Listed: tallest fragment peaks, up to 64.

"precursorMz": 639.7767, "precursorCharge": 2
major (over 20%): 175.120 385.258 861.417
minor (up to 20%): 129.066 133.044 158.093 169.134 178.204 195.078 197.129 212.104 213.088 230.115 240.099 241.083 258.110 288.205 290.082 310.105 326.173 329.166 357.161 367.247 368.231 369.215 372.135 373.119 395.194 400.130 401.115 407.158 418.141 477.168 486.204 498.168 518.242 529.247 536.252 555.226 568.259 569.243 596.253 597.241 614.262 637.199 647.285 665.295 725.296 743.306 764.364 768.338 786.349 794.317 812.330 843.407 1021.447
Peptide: QEC[Carbamidomethyl]PVEC[Trioxidation]PLR 0.90
Modified residues: carbamidomethylation on C3 and trioxidation on C7
Theoretical neutral mass: 1277.5380 Da
Mass error: +0.6 ppm
Backbone bonds with an ion: 8 of 9
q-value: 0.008
Protein match: Histone-lysine N-methyltransferase SETD5 (SETD5, Q9C0A6)
Neutral mass: 1277.539 Da
Order taken from the database: Q1-E2
Peak annotations: 385.258 is y3, 175.120 is y1, 861.417 is y7, 133.044 is imm(C(cam)), 418.141 is b3, 400.130 is b3-H2O, 536.252 is y4, 401.115 is b3-NH3, 288.205 is y2, 258.110 is b2, 725.296 is b6-H2O, 326.173 is int(PVE), 743.306 is b6, 169.134 is int(PV-CO), 241.083 is b2-NH3, 477.168 is int(PVEC[Trioxidation]), 240.099 is b2-H2O, 230.115 is a2, 596.253 is b5-H2O, 518.242 is y4-H2O, 486.204 is int(EC[Carbamidomethyl]PV), 367.247 is y3-H2O, 597.241 is b5-NH3, 614.262 is b5, 647.285 is y5-H2O, 357.161 is int(C[Carbamidomethyl]PV), 843.407 is y7-H2O, 368.231 is y3-NH3, 665.295 is y5, 1021.447 is y8, 197.129 is int(PV), 498.168 is b4-NH3, 764.364 is y6, 158.093 is y1-NH3, 290.082 is int(EC[Carbamidomethyl])

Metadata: Species sampled: Homo sapiens. Conditions of this sample: material: cells; genotype: overexpression of Flag-tagged SETD5 and OGT; treatment: Thiamet-G (OGA inhibitor); extract: anti-FLAG immunoprecipitation, SETD5 gel band in-gel tryptic digest. Proteolytic enzyme: trypsin. Fragmentation by HCD; spectra measured on Orbitrap Fusion Lumos.